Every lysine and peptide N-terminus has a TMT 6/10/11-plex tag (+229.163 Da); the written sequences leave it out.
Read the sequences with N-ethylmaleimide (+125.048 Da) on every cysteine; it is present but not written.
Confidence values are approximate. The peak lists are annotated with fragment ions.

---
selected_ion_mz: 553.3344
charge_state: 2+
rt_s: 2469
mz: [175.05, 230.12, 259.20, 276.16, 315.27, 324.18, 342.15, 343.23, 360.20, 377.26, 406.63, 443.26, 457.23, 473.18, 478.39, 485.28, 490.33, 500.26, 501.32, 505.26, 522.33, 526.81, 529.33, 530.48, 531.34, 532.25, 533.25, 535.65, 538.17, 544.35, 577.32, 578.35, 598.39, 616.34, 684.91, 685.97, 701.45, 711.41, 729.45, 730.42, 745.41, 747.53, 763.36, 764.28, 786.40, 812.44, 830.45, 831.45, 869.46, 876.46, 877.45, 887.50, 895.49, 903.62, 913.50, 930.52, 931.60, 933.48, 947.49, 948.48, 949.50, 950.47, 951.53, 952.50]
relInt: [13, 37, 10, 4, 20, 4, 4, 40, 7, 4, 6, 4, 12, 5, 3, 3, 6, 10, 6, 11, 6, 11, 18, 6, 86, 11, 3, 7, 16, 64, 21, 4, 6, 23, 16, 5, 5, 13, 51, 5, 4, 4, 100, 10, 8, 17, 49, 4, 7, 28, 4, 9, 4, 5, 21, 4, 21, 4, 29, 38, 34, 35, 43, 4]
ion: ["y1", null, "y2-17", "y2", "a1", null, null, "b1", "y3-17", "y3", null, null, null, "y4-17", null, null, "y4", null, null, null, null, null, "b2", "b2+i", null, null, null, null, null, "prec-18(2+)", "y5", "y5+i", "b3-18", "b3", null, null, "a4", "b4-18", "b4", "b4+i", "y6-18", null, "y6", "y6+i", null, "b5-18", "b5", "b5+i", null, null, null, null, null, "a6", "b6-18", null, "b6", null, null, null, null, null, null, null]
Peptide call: LWSLTTR (99%)
Theoretical neutral mass: 1104.6494 Da
Error: +4.3 ppm
Intensity explained: 52%
Cleavages seen: 6 of 6
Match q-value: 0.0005
From protein: Probable leucine--tRNA ligase, mitochondrial (Lars2, Q8VDC0)
Position in protein: 694-700
Organism: Mus musculus
Neutral mass: 1104.654 Da
Order not fixed by the main ion series: none

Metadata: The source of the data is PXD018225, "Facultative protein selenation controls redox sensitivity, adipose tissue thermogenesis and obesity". The sample comes from Mus musculus. Proteins were cut into peptides with trypsin. Precursors were fragmented using CID; instrument: LTQ Orbitrap Velos. Fragment m/z values are accurate only to about 0.5.